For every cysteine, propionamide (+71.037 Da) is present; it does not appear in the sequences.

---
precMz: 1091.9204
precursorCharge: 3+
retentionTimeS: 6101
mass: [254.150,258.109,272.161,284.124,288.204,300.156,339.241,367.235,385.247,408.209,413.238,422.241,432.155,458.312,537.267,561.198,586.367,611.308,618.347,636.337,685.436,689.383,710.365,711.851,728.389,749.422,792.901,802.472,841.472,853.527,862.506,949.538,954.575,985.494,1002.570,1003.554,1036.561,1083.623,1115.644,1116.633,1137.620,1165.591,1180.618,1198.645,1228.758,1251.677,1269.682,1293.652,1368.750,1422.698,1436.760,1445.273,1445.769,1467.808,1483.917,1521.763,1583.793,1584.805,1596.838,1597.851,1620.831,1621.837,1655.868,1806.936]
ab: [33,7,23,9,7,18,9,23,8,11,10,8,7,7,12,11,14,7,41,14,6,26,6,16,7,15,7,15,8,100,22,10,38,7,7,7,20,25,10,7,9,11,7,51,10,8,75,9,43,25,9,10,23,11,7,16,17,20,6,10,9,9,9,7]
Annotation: {"b3-H2O": 254.150, "EQ internal": 258.109, "b3": 272.161, "y2": 288.204, "b4-H2O": 367.235, "b4": 385.247, "IPPN internal": 422.241, "CEQ internal": 432.155, "y4": 458.312, "PPNID internal": 537.267, "CEQE internal": 561.198, "y5": 586.367, "PPNIDV internal": 636.337, "y6": 685.436, "y8": 853.527, "y9": 954.575, "b10-H2O": 1002.570, "b10-NH3": 1003.554, "y10": 1083.623, "b11-H2O": 1115.644, "b11-NH3": 1116.633, "y11": 1198.645, "y12-H2O": 1251.677, "y12": 1269.682, "y13": 1368.750, "y14": 1467.808, "b16": 1806.936}
Candidates, best first:
#1 ALSIPPNIDVLLCEQEVVADETPAVQAVLR (90%)
Error: +2.1 ppm; Explained intensity: 54%; Bonds covered: 13 of 29; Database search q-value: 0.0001; Protein match: ATP-binding cassette sub-family F member 1 (ABCF1, Q8NE71); Position in protein: 353-382; Protein's organism: Homo sapiens; Residues the ladder does not order: A1-S3, P5-E16, P23-A24, A27-V28, L29-R30

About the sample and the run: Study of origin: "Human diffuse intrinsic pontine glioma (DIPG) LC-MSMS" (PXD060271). Species sampled: Homo sapiens. The peptides come from proteins digested with trypsin. The instrument in this experiment was Q Exactive HF; ions were fragmented by HCD.